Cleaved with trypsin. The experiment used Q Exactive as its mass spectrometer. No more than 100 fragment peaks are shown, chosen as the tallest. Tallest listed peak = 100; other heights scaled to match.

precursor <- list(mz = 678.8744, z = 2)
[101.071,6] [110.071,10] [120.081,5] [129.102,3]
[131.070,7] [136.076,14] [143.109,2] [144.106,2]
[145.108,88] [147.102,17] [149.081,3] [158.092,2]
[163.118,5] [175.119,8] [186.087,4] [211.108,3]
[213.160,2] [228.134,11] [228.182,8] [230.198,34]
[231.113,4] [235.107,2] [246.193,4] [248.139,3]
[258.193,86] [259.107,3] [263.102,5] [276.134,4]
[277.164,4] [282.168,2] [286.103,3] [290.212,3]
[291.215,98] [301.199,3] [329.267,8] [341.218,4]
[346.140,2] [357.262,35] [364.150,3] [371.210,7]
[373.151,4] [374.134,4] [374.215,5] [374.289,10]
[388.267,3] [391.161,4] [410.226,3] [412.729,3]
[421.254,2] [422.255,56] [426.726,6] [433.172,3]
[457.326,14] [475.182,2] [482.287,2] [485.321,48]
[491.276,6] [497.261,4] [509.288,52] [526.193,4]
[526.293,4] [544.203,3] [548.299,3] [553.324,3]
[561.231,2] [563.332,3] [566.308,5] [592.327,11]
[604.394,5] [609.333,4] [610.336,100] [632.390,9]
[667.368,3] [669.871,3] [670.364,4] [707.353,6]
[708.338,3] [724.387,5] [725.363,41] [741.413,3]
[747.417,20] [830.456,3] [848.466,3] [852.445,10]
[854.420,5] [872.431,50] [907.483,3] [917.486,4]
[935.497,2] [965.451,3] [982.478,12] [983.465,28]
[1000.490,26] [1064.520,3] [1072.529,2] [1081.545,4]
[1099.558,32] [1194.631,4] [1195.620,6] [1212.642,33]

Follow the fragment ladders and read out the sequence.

The precursor at m/z 678.8744, charge 2+, has a neutral mass of 1355.734 Da.

y ladder from the C-terminus, baseline water + proton = 19.018:
y1 291.215: +272.197 = K(+144.10)
y2 422.255: +131.040 = M
y3 509.288: +87.033 = S
y4 610.336: +101.048 = T
y5 725.363: +115.027 = D
y6 872.431: +147.068 = F
y7 1000.490: +128.059 = Q
y8 1099.558: +99.068 = V
The gap from the last y ion to the whole peptide (MH+) is 257.18, which corresponds to L/I with the terminal +144.10

b series, N-terminal residue first, counted from a proton (1.007):
b1 258.193: +257.186 = L/I with the terminal +144.10
b2 357.262: +99.069 = V
b3 485.321: +128.059 = Q
b4 632.390: +147.069 = F
b5 747.417: +115.027 = D
b6 848.466: +101.049 = T
b7 935.497: +87.031 = S
From the final b ion to the full peptide (MH+, water subtracted): 403.23 = tentatively K(+144.10) + M, order unknown

The matched peptide is [+144.1021]-LVQFDTSMK[+144.1021], calculated mass 1355.736 Da. The steps do not tell L from I, so the letters chosen there are not shown by the ladders.

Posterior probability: 0.99
Annotation:
101.071 → Q immonium
120.081 → F immonium
145.108 → intact tag
228.134 → internal VQ
230.198 → a1
235.107 → internal FD-CO
248.139 → internal QF-CO
258.193 → b1
263.102 → internal FD
276.134 → internal QF
291.215 → y1
329.267 → a2
346.140 → internal FDT-H2O
357.262 → b2
364.150 → internal FDT
391.161 → internal QFD
422.255 → y2
457.326 → a3
485.321 → b3
491.276 → y3-H2O
509.288 → y3
592.327 → y4-H2O
604.394 → a4
610.336 → y4
632.390 → b4
669.871 → parent-H2O²⁺
670.364 → parent-NH3²⁺
707.353 → y5-H2O
708.338 → y5-NH3
725.363 → y5
747.417 → b5
830.456 → b6-H2O
848.466 → b6
854.420 → y6-H2O
872.431 → y6
917.486 → b7-H2O
935.497 → b7
982.478 → y7-H2O
983.465 → y7-NH3
1000.490 → y7
1081.545 → y8-H2O
1099.558 → y8